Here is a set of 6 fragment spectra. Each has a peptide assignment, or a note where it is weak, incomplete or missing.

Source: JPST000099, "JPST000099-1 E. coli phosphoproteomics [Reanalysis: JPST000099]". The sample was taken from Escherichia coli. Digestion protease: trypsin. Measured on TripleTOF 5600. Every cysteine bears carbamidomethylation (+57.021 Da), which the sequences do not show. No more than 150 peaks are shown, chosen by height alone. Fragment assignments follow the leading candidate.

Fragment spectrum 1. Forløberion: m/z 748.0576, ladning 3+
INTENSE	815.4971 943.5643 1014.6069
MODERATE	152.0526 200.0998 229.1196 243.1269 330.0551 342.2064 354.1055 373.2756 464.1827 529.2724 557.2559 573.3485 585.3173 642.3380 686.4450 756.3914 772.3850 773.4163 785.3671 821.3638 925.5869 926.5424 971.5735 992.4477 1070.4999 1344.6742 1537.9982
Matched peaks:
373.2756 y_3
686.4450 y_6
815.4971 y_7
943.5643 y_8
1344.6742 y_13
557.2559 b_5
785.3671 b_7
1070.4999 b_10
Best candidate: ADEQILDIGDASAQELAEILK 90%
Calculated mass: 2241.1376 Da | Precursor error: +5.9 ppm | Neutral mass: 2241.151 Da

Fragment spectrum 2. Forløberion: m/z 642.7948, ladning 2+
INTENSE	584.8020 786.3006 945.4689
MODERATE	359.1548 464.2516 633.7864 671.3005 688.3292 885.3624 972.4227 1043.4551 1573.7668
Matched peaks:
786.3006 y_6
885.3624 y_7
972.4227 y_8
1043.4551 y_9
688.3292 y_6-H3PO4
945.4689 y_9-H3PO4
633.7864 prec-H2O(2+)
Best candidate: QLASVTVEDS(ph)R 45% / QLASVT(ph)VEDSR 40%
The fragments leave the site open.
Neutral mass: 1283.575 Da

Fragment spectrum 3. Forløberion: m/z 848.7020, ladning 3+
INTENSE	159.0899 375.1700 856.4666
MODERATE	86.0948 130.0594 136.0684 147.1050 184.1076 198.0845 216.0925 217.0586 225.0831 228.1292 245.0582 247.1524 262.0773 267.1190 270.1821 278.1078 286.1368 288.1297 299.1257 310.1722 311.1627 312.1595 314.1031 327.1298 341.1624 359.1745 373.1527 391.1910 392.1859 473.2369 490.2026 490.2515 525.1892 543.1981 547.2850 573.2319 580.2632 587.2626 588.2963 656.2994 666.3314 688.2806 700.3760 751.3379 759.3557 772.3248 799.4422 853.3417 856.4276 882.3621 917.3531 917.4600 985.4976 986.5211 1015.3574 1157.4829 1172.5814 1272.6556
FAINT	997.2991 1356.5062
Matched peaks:
310.1722 y_2
473.2369 y_3
700.3760 y_5
799.4422 y_6
856.4666 y_7
985.4976 y_8
1272.6556 y_10
375.1700 b_3
490.2026 b_4
1015.3574 b_8
245.0582 b_2-NH3
573.2319 b_5-H2O
688.2806 b_6-H2O
917.3531 b_8-H3PO4
1356.5062 b_11-NH3
270.1821 int(GVL)
341.1624 int(WAT-H2O)
359.1745 int(WAT)
373.1527 int(WEG)
86.0948 imm. L/I
159.0899 imm. W
Best candidate: M(ox)NIDTDT(ph)QWATWEGVLNYYK 40% / M(ox)NIDT(ph)DTQWATWEGVLNYYK 25% / M(ox)NIDTDTQWAT(ph)WEGVLNYYK 25%
The fragments leave the site open.
Neutral mass: 2543.084 Da

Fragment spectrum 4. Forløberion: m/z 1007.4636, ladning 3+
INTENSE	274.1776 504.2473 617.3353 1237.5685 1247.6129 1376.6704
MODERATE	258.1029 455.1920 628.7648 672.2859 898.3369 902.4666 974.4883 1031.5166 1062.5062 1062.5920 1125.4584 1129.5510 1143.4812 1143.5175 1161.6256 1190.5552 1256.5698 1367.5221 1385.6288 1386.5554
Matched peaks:
504.2473 y_4
617.3353 y_5
902.4666 y_7
1062.5062 y_8
1190.5552 y_9
1247.6129 y_10
672.2859 b_6
1143.4812 b_10
1256.5698 b_11
898.3369 b_8-NH3
1125.4584 b_10-H2O
1386.5554 b_12-NH3
Best candidate: QGDQGWQDEVLM(ox)IQEGQCWVIDDVR 90%
Calculated mass: 3019.3440 Da | Precursor error: +8.3 ppm | Neutral mass: 3019.369 Da

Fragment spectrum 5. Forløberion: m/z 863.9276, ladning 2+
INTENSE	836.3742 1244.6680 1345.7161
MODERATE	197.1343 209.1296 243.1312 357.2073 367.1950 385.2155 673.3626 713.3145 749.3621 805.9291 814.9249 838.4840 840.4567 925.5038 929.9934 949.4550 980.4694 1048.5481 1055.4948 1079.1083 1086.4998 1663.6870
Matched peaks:
749.3621 y_6
836.3742 y_7
1048.5481 y_9
1244.6680 y_11
1345.7161 y_12
673.3626 y_12(2+)
385.2155 b_4-H3PO4
814.9249 prec-H3PO4(2+)
Best candidate: S(ph)TLTPVVISNMDEIK 80% / ST(ph)LTPVVISNMDEIK 5%
The fragments leave the site open.
Neutral mass: 1725.841 Da

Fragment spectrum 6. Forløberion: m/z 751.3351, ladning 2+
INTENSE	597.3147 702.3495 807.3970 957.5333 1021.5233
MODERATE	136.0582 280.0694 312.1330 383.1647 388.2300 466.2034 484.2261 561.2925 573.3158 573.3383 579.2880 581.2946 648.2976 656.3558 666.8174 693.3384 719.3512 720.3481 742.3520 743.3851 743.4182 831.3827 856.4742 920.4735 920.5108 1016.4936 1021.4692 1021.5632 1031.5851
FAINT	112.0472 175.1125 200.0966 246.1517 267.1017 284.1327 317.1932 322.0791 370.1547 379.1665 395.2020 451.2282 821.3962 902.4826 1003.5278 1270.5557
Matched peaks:
246.1517 y_2
317.1932 y_3
388.2300 y_4
573.3158 y_6
720.3481 y_7
920.4735 y_9
1021.5233 y_10
743.3851 y_8-CH4SO
581.2946 y_12-H3PO4(2+)
666.8174 y_15-H3PO4(2+)
312.1330 b_5-H3PO4
383.1647 b_6-H3PO4
484.2261 b_7-H3PO4
831.3827 b_10-H3PO4
702.3495 prec-H3PO4(2+)
Best candidate: AGGGS(ph)ATLSM(ox)GQAAAR 99%
Calculated mass: 1500.6392 Da | Precursor error: +10.9 ppm | Neutral mass: 1500.656 Da